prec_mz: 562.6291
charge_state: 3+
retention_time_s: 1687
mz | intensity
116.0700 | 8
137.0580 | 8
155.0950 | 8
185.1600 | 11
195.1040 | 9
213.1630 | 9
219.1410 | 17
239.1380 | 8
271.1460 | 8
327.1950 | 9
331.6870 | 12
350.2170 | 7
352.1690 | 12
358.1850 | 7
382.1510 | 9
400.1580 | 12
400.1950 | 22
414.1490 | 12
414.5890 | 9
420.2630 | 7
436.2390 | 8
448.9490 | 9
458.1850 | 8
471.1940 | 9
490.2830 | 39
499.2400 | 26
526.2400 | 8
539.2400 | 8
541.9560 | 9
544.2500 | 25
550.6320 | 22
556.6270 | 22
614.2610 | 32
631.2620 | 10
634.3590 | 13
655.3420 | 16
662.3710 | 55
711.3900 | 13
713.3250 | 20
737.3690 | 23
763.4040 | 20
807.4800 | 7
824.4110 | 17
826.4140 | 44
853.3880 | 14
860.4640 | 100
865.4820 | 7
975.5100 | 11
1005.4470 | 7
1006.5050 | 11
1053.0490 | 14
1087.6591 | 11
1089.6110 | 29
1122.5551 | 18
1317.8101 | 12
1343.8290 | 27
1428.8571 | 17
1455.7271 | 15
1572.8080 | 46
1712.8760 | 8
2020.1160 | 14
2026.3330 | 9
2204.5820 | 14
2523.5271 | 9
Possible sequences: {"IVDVHFDPTTAFRAP": "99%"}
Mods: none
Precursor mass error: +4.8 ppm
Explained intensity: 47%
Bonds covered: 9 of 14
Precursor neutral mass: 1684.865 Da
Stretches of unproven order: D3-H5, T10-A11, F12-A14
Fragment annotation:
116.07	y1+
490.28	y4+
662.37	y6+
331.69	y6++
763.40	y7+
860.46	y8+
975.51	y9+
1122.56	y10+
737.37	y13++
1572.81	y14+
213.16	b2+
711.39	b6+
826.41	b7+
1455.73	y13-H2O+
1006.51	b9-H2O+
185.16	a2+
556.63	precursor-H2O+++
352.17	internal-DVH
499.24	internal-DVHF

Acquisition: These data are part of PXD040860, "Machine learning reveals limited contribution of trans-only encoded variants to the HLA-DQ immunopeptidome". Species: Homo sapiens. The samples were not digested with a protease. Mass spectrometer used: TripleTOF 5600.